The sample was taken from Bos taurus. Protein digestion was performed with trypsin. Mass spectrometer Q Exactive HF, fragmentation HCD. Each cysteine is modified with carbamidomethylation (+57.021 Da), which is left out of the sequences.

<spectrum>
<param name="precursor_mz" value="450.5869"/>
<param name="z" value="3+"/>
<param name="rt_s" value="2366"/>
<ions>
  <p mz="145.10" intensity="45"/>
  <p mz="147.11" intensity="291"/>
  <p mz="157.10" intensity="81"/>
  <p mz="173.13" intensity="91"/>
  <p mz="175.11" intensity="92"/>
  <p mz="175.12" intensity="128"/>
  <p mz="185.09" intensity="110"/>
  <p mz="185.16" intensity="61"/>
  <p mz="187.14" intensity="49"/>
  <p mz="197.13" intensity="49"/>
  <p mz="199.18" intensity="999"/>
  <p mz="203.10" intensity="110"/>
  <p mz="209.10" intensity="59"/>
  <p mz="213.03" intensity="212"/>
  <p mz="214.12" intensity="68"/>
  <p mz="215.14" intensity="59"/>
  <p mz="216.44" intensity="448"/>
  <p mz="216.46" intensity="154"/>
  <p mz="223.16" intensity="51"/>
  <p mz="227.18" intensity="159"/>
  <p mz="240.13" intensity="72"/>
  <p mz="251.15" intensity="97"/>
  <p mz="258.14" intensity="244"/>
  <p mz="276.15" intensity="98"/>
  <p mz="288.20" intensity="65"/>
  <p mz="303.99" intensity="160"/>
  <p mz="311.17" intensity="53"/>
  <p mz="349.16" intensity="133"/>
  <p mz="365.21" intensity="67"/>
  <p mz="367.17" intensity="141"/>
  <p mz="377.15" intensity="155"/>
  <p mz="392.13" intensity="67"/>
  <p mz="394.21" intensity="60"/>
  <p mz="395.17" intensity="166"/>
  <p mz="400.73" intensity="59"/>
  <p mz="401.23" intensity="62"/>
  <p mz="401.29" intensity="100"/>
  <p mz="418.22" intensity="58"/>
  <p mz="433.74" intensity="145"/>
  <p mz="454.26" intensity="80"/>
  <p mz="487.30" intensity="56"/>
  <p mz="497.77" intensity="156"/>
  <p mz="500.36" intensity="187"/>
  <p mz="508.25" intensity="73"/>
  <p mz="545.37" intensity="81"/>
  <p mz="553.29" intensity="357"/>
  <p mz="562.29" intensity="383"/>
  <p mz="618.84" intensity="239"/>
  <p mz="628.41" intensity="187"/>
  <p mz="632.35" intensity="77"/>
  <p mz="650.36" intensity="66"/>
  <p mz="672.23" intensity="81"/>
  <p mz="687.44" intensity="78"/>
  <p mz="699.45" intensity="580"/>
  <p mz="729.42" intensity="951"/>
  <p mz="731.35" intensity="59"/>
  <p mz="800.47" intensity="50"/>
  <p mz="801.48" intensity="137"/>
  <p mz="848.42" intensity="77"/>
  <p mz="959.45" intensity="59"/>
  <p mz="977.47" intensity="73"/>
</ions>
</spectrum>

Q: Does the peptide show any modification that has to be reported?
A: No, none to report.

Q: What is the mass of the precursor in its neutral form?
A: Mass (neutral) 1348.739 Da, computed as (m/z − 1.00728) × 3.

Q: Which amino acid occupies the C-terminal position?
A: Lysine (K).

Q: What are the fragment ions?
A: 147.11 y1 +K, 276.15 y2 +E, 632.35 y6, 729.42 y7 +P, 365.21 y7 2+, 433.74 y8 2+ +H, 497.77 y10 2+ +GA, 562.29 y11 2+ +E, 618.84 y12 2+ +I, 227.18 b2 +LI, 311.17 b6 2+, 258.14 y2-H2O, 553.29 y11-H2O 2+, 199.18 a2, 209.10 int(AH), 395.17 int(EGAH), 454.26 int(PGSLV)

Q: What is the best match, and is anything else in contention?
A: LIEGAHPGSLVEK (very high)
Likely also present: TTAQVLIR, charge 2, m/z 451.28; its peaks: 175.12 y1, 203.10 b2, 288.20 y2, 401.29 y3, 500.36 y4, 628.41 y5, 699.45 y6